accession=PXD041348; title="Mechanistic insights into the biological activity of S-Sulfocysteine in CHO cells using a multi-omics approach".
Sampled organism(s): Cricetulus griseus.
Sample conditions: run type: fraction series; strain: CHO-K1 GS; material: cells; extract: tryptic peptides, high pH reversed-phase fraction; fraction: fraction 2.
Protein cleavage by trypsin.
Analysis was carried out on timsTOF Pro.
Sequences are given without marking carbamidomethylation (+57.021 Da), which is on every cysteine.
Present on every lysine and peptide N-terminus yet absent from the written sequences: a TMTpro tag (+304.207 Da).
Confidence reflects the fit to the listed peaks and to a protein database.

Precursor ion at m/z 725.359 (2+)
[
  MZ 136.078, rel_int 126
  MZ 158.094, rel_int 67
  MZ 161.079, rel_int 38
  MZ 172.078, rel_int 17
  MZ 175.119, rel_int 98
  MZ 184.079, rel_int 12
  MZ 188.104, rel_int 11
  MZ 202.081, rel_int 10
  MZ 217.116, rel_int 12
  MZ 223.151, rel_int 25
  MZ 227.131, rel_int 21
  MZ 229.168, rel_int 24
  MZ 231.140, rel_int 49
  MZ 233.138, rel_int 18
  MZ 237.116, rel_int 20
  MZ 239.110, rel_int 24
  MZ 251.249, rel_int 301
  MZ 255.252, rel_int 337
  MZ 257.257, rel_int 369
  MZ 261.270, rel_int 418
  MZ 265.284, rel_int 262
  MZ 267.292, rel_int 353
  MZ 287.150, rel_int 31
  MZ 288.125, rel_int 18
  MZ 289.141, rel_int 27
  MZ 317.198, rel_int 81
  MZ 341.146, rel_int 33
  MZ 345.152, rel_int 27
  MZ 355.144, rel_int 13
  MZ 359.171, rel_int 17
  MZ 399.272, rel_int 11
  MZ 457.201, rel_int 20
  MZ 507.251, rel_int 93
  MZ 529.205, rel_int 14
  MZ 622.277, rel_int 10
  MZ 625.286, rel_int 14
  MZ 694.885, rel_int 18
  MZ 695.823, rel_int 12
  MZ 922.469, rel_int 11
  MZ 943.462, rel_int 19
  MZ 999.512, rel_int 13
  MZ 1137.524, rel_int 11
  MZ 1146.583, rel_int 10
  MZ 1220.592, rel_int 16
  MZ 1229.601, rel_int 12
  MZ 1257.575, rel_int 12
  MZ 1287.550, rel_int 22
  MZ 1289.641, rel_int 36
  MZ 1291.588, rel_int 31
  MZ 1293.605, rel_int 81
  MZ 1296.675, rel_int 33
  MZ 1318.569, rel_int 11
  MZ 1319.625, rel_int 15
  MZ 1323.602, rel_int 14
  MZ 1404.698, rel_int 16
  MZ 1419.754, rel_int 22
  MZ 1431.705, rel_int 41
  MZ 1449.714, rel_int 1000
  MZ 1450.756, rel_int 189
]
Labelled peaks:
m/z 136.078: imm(Y)
m/z 158.094: y1-17
m/z 175.119: y1
m/z 507.251: y5
m/z 622.277: y6
m/z 943.462: b6
m/z 1257.575: b10-18
m/z 1449.714: parent
Putative peptide: SYSVSDGSTSR (uncertain)
Observed mass: 1448.703 Da